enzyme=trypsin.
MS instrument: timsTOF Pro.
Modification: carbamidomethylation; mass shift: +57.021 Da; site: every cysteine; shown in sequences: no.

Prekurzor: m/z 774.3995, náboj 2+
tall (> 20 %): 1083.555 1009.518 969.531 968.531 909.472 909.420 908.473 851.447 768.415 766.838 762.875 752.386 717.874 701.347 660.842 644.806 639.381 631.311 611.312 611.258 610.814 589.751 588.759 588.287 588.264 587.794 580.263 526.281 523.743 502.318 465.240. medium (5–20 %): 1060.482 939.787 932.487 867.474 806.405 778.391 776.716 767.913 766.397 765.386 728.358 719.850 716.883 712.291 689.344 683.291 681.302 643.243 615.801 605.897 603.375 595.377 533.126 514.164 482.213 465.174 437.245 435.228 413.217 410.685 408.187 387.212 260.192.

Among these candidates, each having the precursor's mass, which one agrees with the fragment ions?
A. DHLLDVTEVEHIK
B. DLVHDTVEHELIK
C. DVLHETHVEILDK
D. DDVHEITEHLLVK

Option B, DLVHDTVEHELIK. A count of matched b and y ions gives 4 for A, 15 for B, 5 for C and 2 for D.

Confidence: 99%
Ion assignments:
260.192: y2
502.318: y4
639.381: y5
768.415: y6
968.531: y8
1083.555: y9
610.814: y10++
716.883: y12++
465.240: b4
580.263: b5
909.420: b8
523.743: b9++
588.264: b10++
644.806: b11++
701.347: b12++
437.245: a4
765.386: p-H2O++
969.531: y8 13C